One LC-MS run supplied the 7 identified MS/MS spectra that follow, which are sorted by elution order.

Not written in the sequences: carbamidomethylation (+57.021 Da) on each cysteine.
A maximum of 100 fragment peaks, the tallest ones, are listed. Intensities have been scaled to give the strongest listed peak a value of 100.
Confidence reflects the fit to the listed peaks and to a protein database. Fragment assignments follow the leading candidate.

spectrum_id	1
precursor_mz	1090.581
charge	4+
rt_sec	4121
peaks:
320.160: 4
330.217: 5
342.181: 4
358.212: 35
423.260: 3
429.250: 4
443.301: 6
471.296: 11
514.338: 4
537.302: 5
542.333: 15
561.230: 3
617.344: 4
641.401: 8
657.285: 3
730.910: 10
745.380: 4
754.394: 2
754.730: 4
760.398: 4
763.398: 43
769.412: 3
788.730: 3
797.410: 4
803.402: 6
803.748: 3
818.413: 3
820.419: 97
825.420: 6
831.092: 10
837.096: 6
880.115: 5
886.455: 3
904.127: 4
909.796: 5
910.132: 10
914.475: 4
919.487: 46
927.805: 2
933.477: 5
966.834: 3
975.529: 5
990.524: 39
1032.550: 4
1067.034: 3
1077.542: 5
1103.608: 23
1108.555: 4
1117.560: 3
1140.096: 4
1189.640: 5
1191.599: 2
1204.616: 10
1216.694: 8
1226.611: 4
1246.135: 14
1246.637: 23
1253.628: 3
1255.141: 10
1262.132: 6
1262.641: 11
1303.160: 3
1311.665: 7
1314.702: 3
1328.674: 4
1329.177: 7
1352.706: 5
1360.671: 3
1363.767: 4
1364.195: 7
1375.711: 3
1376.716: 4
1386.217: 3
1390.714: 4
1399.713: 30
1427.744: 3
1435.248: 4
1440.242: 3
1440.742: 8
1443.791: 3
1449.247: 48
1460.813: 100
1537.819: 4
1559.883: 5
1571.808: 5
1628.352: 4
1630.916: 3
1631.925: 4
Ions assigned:
m/z 1460.813: y13
m/z 820.419: y7
m/z 1449.247: b27++
m/z 919.487: y8
m/z 763.398: y6
m/z 990.524: y9
m/z 358.212: int PFL
m/z 1399.713: b26++
m/z 1103.608: y10
m/z 1246.637: b23-NH3++
m/z 542.333: int PFLLA
m/z 1246.135: b23-H2O++
m/z 471.296: int PFLL
m/z 730.910: y13++
m/z 910.132: b25+++ iso1
m/z 1255.141: b23++
m/z 1204.616: b22++
m/z 641.401: int PFLLAV
m/z 1440.742: b27-NH3++
m/z 1216.694: y11
m/z 1364.195: b25++
m/z 1329.177: b24++ iso1
m/z 837.096: b23+++
m/z 975.529: b18++
m/z 909.796: b25+++
m/z 537.302: y4
m/z 933.477: b26+++
m/z 1352.706: b12
m/z 1559.883: y14
m/z 1189.640: b11
m/z 1032.550: b19++
m/z 760.398: b21+++
m/z 1537.819: b14
m/z 342.181: int PPF
m/z 1363.767: y12
m/z 320.160: int TFA
m/z 1328.674: b24++
m/z 1390.714: b26-H2O++
m/z 745.380: y6-H2O
m/z 1631.925: y15 iso1
m/z 1140.096: b21++
m/z 617.344: b5
m/z 1443.791: y13-NH3
m/z 769.412: b14++
m/z 1630.916: y15
m/z 1440.242: b27-H2O++
m/z 423.260: y3
Suggested sequence: FKPPFPASFGLYGKPTTINNTETFAAVPFLLAVGPENYLK with an M+2 precursor
Estimated confidence: near certain
Alternatives: nothing close
Explained intensity: 81%; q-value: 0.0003; Order not fixed by the main ion series: F1-F5, P6-L11, G13-K14, P15-I18, N20-T21, P35-E36, Y38-K40

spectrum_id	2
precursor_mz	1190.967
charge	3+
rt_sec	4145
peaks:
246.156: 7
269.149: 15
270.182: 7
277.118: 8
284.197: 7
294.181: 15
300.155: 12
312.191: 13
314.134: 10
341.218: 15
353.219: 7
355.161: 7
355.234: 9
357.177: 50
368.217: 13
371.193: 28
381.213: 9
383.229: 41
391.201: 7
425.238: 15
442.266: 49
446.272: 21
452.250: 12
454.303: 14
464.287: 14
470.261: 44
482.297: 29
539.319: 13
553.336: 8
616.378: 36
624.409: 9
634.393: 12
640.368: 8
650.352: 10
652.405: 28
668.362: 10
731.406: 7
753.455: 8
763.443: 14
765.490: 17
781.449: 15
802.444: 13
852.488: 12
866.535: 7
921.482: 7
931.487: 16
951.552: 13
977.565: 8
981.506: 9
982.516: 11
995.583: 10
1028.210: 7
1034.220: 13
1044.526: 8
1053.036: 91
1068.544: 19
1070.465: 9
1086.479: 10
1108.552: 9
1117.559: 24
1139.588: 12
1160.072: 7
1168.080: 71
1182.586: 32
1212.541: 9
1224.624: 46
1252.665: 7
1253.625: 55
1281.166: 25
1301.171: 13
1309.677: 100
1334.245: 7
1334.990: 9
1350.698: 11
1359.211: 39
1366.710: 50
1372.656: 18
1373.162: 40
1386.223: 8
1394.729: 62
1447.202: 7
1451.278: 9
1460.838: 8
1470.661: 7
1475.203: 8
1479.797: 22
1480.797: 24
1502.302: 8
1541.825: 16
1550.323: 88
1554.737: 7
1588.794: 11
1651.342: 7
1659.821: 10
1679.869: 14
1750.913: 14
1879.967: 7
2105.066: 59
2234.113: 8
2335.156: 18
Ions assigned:
m/z 1309.677: y25++
m/z 1053.036: y20++
m/z 1550.323: y30++
m/z 1168.080: y22++
m/z 1394.729: y27++
m/z 2105.066: y20
m/z 1253.625: y12
m/z 357.177: b4
m/z 1366.710: y13
m/z 442.266: a5
m/z 1224.624: y23++
m/z 470.261: b5
m/z 383.229: int PTIA
m/z 1359.211: y26++
m/z 616.378: y6
m/z 1182.586: y11
m/z 482.297: int PTIAV
m/z 1281.166: y24++
m/z 1480.797: y14 iso1
m/z 1117.559: y21++
m/z 1479.797: y14
m/z 446.272: y4
m/z 1068.544: y10
m/z 2335.156: y22
m/z 931.487: y9
m/z 781.449: b8
m/z 294.181: int LPT-H2O
m/z 341.218: int IAVG
m/z 1750.913: y17
m/z 1679.869: y16
m/z 763.443: b8-H2O
m/z 312.191: int LPT
m/z 539.319: int PTIAVG
m/z 1301.171: y25-NH3++
m/z 802.444: y8
m/z 951.552: b10
m/z 852.488: b9
m/z 452.250: b5-H2O
m/z 300.155: b3
m/z 1350.698: y26-NH3++
m/z 668.362: b7
m/z 650.352: b7-H2O
m/z 1108.552: y21-H2O++
m/z 1451.278: y28++
m/z 640.368: a7
m/z 753.455: a8
m/z 1044.526: y20-NH3++
m/z 1386.223: y27-NH3++
m/z 2234.113: y21
m/z 731.406: y7
m/z 270.182: int VGL
m/z 246.156: y2
m/z 355.161: int PEQ
m/z 284.197: int IAV
Suggested sequence: AEVGLPTIAVGLITEPEQAEAIIANHEADAVSLAR with an M+2 precursor
Estimated confidence: near certain
Alternatives: nothing close
Explained intensity: 73%; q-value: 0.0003; Order not fixed by the main ion series: A1-V3, P6-T7, P16-Q18, E20-A21, A30-V31, S32-L33, A34-R35

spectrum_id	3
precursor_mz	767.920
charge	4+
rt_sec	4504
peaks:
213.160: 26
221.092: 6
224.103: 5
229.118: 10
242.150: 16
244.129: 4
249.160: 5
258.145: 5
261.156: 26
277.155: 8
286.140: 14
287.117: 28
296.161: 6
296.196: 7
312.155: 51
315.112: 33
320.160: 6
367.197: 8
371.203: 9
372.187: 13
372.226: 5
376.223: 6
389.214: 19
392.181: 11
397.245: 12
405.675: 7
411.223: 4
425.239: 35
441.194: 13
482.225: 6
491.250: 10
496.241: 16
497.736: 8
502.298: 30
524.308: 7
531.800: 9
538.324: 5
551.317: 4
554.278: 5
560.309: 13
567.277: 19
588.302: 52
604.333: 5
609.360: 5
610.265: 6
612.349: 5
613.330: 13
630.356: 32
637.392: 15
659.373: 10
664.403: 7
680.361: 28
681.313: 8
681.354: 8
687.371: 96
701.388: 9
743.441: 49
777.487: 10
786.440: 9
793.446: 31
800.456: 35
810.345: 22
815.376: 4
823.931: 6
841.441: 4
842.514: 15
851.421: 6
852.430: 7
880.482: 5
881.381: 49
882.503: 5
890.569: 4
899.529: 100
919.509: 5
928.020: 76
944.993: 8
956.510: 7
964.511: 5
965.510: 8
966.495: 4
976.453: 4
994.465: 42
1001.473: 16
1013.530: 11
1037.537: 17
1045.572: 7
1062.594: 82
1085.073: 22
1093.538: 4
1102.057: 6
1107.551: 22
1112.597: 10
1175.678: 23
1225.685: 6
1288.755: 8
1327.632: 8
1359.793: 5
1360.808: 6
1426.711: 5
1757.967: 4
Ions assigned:
m/z 899.529: b8
m/z 687.371: int PVDIYV
m/z 1062.594: y9
m/z 928.020: y17++
m/z 588.302: int PVDIY
m/z 312.155: int PVD
m/z 743.441: y6
m/z 800.456: b7
m/z 425.239: int PVDI
m/z 315.112: int PGC
m/z 630.356: y5
m/z 502.298: y4
m/z 261.156: y2
m/z 213.160: b2
m/z 1175.678: y10
m/z 1085.073: y20++
m/z 389.214: y3
m/z 567.277: int PPTAEA
m/z 496.241: int PPTAE
m/z 637.392: b6
m/z 842.514: y7
m/z 372.187: y3-NH3
m/z 613.330: y5-NH3
m/z 392.181: int DIY
m/z 491.250: int VDIY
m/z 531.800: y9++
m/z 371.203: y3-H2O
m/z 367.197: int PPTA
m/z 1288.755: y11
m/z 1045.572: y9-NH3
m/z 524.308: b5
m/z 296.196: int VPV
m/z 376.223: int IYV
m/z 610.265: int PGCPPT
m/z 1360.808: y12 iso1
m/z 320.160: int YGV
m/z 296.161: int PPT
m/z 882.503: y8-NH3
m/z 372.226: y6++
m/z 919.509: y17-NH3++
m/z 1359.793: y12
m/z 244.129: y2-NH3
m/z 411.223: int VPVD
m/z 1757.967: y16
Suggested sequence: IVPVDIYVPGCPPTAEALIYGVIQLQNK with an M+1 precursor
Estimated confidence: near certain
Alternatives: nothing close
Explained intensity: 63%; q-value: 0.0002; Order not fixed by the main ion series: I1-V2, P3-D5, P9-C11, P13-E16, Y20-G21, N27-K28

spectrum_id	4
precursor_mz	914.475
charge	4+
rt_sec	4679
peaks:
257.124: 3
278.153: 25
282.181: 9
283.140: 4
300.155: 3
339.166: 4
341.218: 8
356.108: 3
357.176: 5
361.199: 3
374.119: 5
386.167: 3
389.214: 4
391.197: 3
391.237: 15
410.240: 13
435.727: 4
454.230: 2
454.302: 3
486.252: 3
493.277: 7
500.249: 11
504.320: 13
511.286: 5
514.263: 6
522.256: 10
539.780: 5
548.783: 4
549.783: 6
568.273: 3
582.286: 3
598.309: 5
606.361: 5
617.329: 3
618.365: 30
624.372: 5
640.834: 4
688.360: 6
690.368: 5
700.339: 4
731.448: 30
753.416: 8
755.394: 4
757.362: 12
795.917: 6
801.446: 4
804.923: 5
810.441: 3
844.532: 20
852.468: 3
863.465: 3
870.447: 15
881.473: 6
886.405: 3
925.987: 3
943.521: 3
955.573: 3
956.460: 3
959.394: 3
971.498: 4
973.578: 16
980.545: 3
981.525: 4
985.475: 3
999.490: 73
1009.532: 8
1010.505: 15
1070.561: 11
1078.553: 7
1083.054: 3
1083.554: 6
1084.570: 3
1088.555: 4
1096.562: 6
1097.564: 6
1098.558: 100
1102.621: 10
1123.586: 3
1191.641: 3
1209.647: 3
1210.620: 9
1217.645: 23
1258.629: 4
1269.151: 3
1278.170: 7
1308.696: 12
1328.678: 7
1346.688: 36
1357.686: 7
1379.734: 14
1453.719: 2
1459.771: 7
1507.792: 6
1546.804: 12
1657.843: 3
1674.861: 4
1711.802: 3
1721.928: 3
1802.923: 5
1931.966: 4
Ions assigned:
m/z 1098.558: b9
m/z 999.490: b8
m/z 1346.688: y11
m/z 731.448: y6
m/z 618.365: y5
m/z 278.153: y2
m/z 1217.645: y10
m/z 844.532: y7
m/z 973.578: y8
m/z 870.447: b7
m/z 391.237: y3
m/z 1379.734: b12
m/z 504.320: y4
m/z 410.240: int PLAQ
m/z 1546.804: y13
m/z 757.362: b6
m/z 1308.696: b11
m/z 500.249: b8++
m/z 1070.561: a9
m/z 1102.621: y9
m/z 282.181: int PLA
m/z 341.218: int LLN
m/z 1328.678: y11-H2O
m/z 1278.170: y23++
m/z 1459.771: y12
m/z 514.263: b4
m/z 795.917: b14-H2O++
m/z 1507.792: b13
m/z 549.783: b9++
m/z 1097.564: b20++
m/z 374.119: int EDE
m/z 1802.923: y16
m/z 624.372: int PLAQTI
m/z 804.923: b14++
m/z 511.286: int PLAQT
m/z 598.309: b10++
m/z 690.368: b12++
m/z 700.339: b5
m/z 1674.861: y14
m/z 1931.966: y17
m/z 435.727: b7++
m/z 971.498: a8
m/z 1088.555: b20-H2O++
m/z 852.468: b15-H2O++
m/z 386.167: int EGAQ
m/z 454.302: int LLNL
m/z 955.573: y8-H2O
m/z 300.155: int GLE
m/z 925.987: b16++
m/z 257.124: int GAQ
m/z 1657.843: y14-NH3
m/z 356.108: int EDE-H2O
m/z 1721.928: b15
Suggested sequence: LREDWGLEVPLAQTIEGAQSIEDEELLNLIMK with an M+2 precursor
Estimated confidence: near certain
Alternatives: nothing close
Explained intensity: 76%; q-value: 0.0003; Order not fixed by the main ion series: L1-D4, G17-A18, M31-K32

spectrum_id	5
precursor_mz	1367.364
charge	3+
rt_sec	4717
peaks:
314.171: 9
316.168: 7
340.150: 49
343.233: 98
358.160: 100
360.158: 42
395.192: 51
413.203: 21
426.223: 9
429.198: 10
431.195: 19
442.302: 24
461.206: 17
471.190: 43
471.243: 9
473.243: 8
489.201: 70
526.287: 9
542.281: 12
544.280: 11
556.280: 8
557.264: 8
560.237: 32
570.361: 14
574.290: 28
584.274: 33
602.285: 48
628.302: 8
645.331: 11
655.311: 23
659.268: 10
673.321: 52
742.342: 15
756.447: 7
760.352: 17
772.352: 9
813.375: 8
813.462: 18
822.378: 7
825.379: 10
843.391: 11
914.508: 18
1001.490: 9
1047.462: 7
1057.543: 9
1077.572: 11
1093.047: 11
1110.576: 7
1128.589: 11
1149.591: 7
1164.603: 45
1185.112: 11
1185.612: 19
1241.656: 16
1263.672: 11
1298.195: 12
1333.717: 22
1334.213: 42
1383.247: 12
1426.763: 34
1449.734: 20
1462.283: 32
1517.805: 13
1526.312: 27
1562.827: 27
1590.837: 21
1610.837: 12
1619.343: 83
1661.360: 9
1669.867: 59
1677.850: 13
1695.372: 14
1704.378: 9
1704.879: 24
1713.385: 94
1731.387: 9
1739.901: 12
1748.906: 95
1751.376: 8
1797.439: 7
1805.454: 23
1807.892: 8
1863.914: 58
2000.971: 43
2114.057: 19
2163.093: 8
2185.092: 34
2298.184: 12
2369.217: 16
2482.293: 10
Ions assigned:
m/z 358.160: b3
m/z 343.233: y3
m/z 1748.906: y34++
m/z 1713.385: y33++
m/z 1619.343: y31++
m/z 489.201: b4
m/z 1669.867: y32++
m/z 1863.914: y17
m/z 673.321: b6
m/z 340.150: b3-H2O
m/z 602.285: b5
m/z 1164.603: y10
m/z 471.190: b4-H2O
m/z 2000.971: y18
m/z 360.158: int LDM
m/z 1334.213: y25++ iso1
m/z 2185.092: y20
m/z 1426.763: y27++
m/z 584.274: b5-H2O
m/z 1462.283: y28++
m/z 574.290: y10-NH3++
m/z 1562.827: y14
m/z 1526.312: y29++
m/z 442.302: y4
m/z 1704.879: y33-NH3++
m/z 655.311: b6-H2O
m/z 1805.454: y35++
m/z 1333.717: y25++
m/z 1590.837: y30++
m/z 1449.734: y13
m/z 431.195: int DMLA
m/z 2114.057: y19
m/z 1185.612: y22++ iso1
m/z 914.508: y8
m/z 813.462: y7
m/z 461.206: a4
m/z 760.352: b7
m/z 2369.217: y22
m/z 1241.656: y23++
m/z 742.342: b7-H2O
m/z 570.361: y5
m/z 1677.850: y15
m/z 1517.805: y29-NH3++
m/z 1383.247: y26++
m/z 1610.837: y31-NH3++
m/z 2298.184: y21
m/z 1298.195: y24++
m/z 1739.901: y34-H2O++
m/z 1093.047: y20++
m/z 1263.672: y11
m/z 1185.112: y22++
m/z 1077.572: y9
m/z 843.391: b8-H2O
m/z 645.331: a6
m/z 2482.293: y23
m/z 1661.360: y32-NH3++
m/z 1704.378: y33-H2O++
m/z 473.243: int LDML
m/z 1149.591: y21++
m/z 756.447: y6
m/z 316.168: int MLA
m/z 1047.462: b10
Suggested sequence: ELDMLASTGEQASVALLAIALHGEDIDAVSYTGWQVPVK with an M+2 precursor
Estimated confidence: near certain
Alternatives: nothing close
Explained intensity: 84%; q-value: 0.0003; Order not fixed by the main ion series: E1-D3, G23-E24, D27-A28, P37-K39

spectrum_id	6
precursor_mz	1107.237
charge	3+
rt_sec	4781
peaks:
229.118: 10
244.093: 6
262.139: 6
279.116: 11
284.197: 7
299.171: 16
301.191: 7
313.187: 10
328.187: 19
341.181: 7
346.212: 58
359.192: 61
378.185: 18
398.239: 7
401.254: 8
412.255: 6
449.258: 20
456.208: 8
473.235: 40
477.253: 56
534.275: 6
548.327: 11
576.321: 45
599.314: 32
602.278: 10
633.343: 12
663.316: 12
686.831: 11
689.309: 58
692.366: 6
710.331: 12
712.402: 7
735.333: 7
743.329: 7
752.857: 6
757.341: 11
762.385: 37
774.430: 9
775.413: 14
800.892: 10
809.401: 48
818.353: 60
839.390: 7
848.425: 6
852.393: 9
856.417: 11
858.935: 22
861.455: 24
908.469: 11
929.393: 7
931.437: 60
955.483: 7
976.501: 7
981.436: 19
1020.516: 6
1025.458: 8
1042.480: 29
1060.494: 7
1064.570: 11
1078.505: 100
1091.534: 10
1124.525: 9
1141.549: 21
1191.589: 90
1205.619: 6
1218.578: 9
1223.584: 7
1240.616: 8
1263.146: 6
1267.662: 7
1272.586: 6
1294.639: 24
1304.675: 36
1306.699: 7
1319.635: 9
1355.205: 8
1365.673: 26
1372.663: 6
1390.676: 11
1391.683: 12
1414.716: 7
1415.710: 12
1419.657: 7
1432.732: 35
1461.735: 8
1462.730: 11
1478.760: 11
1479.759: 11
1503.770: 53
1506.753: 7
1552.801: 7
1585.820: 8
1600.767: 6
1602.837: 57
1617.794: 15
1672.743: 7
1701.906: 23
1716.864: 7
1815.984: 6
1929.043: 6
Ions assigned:
m/z 1078.505: y9
m/z 1191.589: y10
m/z 359.192: y3
m/z 931.437: y8
m/z 818.353: y7
m/z 346.212: b3
m/z 689.309: y6
m/z 1602.837: y14
m/z 477.253: b4
m/z 1503.770: y13
m/z 576.321: b5
m/z 473.235: y4
m/z 762.385: b7
m/z 1304.675: y11
m/z 1432.732: y12
m/z 861.455: b8
m/z 1701.906: y15
m/z 449.258: a4
m/z 378.185: int VFM
m/z 299.171: int ANL
m/z 1617.794: b15
m/z 1415.710: y12-NH3
m/z 633.343: b6
m/z 1391.683: b13 iso1
m/z 548.327: a5
m/z 279.116: int FM
m/z 1390.676: b13
m/z 229.118: int EV
m/z 602.278: y5
m/z 313.187: int AQL
m/z 1319.635: b12
m/z 1218.578: b11
m/z 1585.820: y14-NH3
m/z 456.208: y4-NH3
m/z 1716.864: b16
m/z 1414.716: y12-H2O
m/z 341.181: y3-H2O
m/z 1060.494: y9-H2O
m/z 398.239: int ANLV
m/z 244.093: int DQ
m/z 1929.043: y17
m/z 1372.663: b13-H2O
m/z 262.139: y2
m/z 412.255: int VAQL
m/z 1600.767: b15-NH3
Suggested sequence: VVFMVGEVNDQTANLVVAQLLFLESENPDK with an M+1 precursor
Estimated confidence: near certain
Alternatives: nothing close
Explained intensity: 65%; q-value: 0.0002; Order not fixed by the main ion series: V1-F3, N9-Q11, N14-L15, D29-K30

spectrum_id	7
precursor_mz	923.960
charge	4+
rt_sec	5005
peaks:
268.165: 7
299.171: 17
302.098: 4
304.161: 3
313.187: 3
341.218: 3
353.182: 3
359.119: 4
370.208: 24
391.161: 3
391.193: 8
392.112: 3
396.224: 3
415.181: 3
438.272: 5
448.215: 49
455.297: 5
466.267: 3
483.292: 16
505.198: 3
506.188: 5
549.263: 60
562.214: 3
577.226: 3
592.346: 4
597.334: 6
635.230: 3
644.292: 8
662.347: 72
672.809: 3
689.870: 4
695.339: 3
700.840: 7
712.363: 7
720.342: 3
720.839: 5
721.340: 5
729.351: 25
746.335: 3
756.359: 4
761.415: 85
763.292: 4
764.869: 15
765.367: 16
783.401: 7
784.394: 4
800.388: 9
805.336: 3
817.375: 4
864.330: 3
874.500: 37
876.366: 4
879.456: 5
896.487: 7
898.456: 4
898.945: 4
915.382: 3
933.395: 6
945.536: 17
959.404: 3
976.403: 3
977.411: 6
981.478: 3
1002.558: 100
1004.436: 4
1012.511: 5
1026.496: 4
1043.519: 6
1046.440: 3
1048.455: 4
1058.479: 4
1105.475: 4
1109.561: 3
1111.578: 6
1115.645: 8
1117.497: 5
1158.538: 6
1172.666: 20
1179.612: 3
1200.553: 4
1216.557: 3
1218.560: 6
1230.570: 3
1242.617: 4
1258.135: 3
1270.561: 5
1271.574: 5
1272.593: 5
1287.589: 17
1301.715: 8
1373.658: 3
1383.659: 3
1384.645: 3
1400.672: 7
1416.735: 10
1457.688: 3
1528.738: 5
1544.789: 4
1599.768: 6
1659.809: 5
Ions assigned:
m/z 1002.558: y10
m/z 761.415: y7
m/z 662.347: y6
m/z 549.263: y5
m/z 448.215: y4
m/z 874.500: y8
m/z 370.208: b4
m/z 1172.666: y12
m/z 945.536: y9
m/z 299.171: b3
m/z 1287.589: b12
m/z 483.292: b5
m/z 1416.735: y14
m/z 1301.715: y13
m/z 391.193: y3
m/z 1115.645: y11
m/z 896.487: b9
m/z 783.401: b8
m/z 1400.672: b13
m/z 712.363: b7
m/z 1158.538: b11
m/z 1043.519: b10
m/z 1599.768: b16
m/z 597.334: b6
m/z 1271.574: b12-NH3 iso1
m/z 879.456: b9-NH3
m/z 455.297: a5
m/z 1528.738: b15
m/z 1659.809: y16
m/z 506.188: int FDQD
m/z 1270.561: b12-NH3
m/z 302.098: int DEG
m/z 1026.496: b10-NH3
m/z 359.119: int DQD
m/z 1544.789: y15
m/z 695.339: b7-NH3
m/z 415.181: int DELG
m/z 1457.688: b14
m/z 391.161: int FDQ
m/z 353.182: b4-NH3
m/z 304.161: y2
m/z 466.267: b5-NH3
m/z 392.112: int M(ox)DE
m/z 313.187: int LGAA
m/z 341.218: int GAIV
m/z 981.478: y19-NH3++
m/z 505.198: int LM(ox)DE
m/z 1258.135: y25-H2O++
Suggested sequence: ALNALNDALM(ox)DELGAALTAFDQDEGIGAIVITGSER with an M+2 precursor
Estimated confidence: near certain
Alternatives: nothing close
Explained intensity: 73%; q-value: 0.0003; Order not fixed by the main ion series: A1-N3, L17-F20, E35-R36

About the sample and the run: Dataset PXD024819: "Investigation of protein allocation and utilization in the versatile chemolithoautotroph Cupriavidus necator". Taxon: Cupriavidus necator H16. Bead-beating lysis in urea/TEAB, DTT reduction, chloroacetamide alkylation, Lys-C and trypsin digestion, SPE cleanup; nanoLC C18 (50 cm) 90 min gradient on Q Exactive HF, data-dependent top-8 acquisition, label-free. Sample details: strain: H16 (DSM 428); genome: GCA_000009285.2; material: whole cells; setting: chemostat steady state; medium: minimal medium, ammonium limitation (fructose carbon source); dilution rate: 0.20 per hour. The protease here was trypsin. Instrument and fragmentation method: Q Exactive HF, HCD.